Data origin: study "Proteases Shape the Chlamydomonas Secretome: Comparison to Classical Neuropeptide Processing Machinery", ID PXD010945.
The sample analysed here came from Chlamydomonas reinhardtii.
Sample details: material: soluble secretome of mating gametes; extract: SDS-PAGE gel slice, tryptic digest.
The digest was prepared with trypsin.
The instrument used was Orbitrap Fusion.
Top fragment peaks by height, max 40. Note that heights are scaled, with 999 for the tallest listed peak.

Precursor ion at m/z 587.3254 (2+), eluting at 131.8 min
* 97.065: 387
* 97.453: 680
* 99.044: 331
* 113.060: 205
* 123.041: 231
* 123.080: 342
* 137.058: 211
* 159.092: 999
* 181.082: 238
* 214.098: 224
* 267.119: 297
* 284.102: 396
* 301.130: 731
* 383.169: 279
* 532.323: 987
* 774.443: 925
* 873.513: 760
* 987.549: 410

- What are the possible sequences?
  WNVLEPLFR, 99%

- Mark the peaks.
  imm W at 159.092 | y4 at 532.323 | y6 at 774.443 | y7 at 873.513 | b2 at 301.130 | y8 at 987.549 | b2-NH3 at 284.102 | b3-NH3 at 383.169

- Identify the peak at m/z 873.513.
  m/z 873.513 = y7; the last 7 residues (VLEPLFR), charge 1+.

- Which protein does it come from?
  Enoyl reductase (ER) domain-containing protein (CHLRE_11g476550v5, A8J6Y3), residues 269 to 277.

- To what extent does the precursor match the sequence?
  Calculated m/z: 587.3244; error: +1.7 ppm.